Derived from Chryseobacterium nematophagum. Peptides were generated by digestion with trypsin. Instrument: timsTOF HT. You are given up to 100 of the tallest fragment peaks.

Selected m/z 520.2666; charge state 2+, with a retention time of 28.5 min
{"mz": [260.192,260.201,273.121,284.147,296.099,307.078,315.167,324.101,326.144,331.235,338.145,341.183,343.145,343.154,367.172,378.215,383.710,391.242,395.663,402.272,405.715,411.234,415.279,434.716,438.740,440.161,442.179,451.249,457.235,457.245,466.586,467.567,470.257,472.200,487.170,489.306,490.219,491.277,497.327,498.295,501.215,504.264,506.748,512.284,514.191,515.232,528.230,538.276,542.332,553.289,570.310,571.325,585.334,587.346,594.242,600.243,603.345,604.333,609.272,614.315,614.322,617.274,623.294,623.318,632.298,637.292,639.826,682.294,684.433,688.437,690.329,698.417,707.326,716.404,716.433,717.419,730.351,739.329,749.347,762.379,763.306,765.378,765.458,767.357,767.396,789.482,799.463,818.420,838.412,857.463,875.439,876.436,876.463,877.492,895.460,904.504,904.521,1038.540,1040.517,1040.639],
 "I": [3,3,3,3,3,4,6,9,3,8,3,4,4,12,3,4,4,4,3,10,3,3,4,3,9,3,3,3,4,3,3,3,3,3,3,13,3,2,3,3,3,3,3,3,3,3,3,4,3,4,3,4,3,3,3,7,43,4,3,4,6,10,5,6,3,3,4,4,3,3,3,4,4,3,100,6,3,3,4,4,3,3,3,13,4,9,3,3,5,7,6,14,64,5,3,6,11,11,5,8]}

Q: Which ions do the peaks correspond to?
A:
260.201  y2 +LK
331.235  y3 +A
402.272  y4 +A
489.306  y5 +S
603.345  y6 +N
716.433  y7 +I
876.463  y8 +C[Carbamidomethyl]
438.740  y8 2+
324.101  b2 +YC[Carbamidomethyl]
585.334  y6-H2O
698.417  y7-H2O
763.306  b7-NH3
273.121  NSA internal
315.167  INS internal

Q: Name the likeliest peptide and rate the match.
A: YC[Carbamidomethyl]INSAALK
Confidence in the match: confident